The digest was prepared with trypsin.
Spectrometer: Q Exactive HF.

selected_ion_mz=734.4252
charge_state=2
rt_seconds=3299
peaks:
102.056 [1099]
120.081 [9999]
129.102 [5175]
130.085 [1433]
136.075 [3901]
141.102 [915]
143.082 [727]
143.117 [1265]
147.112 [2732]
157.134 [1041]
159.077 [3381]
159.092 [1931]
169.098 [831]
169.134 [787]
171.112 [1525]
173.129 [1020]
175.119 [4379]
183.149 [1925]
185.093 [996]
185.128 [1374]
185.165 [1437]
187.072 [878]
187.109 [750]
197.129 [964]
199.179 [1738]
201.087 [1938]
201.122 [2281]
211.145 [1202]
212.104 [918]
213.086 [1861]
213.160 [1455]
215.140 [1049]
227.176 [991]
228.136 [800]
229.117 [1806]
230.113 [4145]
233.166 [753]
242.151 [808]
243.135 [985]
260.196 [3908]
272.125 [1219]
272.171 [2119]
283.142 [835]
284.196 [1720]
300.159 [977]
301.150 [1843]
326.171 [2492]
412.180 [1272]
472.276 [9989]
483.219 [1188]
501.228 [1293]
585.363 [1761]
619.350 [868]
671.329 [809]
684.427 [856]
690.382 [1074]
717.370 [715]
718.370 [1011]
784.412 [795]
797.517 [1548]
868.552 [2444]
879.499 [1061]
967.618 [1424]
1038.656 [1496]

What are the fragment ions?
y1 +K	147.112
y2 +L	260.196
y4 +PD	472.276
y5 +L	585.363
y6 +V	684.427
y7 +L	797.517
y8 +A	868.552
y9 +V	967.618
y10 +A	1038.656
b2 +TG	159.077
b3 +A	230.113
b4 +A	301.150
b6 +Q(deam)A	501.228
b8 +VA	671.329
b9 +L	784.412
y1-H2O	129.102
y1-NH3	130.085
b3-H2O	212.104
b4-H2O	283.142
b5-H2O	412.180
b6-H2O	483.219
AVA internal	242.151
AAQ(deam) internal	272.125
VAL internal	284.196
LPD internal	326.171

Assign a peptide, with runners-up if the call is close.
TGAAQ(deam)AVALVLPDLK (very high)

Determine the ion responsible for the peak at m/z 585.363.
What appears at m/z 585.363 is y5, namely the last 5 residues (LPDLK), charge 1+.

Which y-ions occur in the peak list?
y1, y2, y4, y5, y6, y7, y8, y9 and y10.

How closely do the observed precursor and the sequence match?
The calculated m/z comes out at 734.4245, for an error of +1.0 ppm.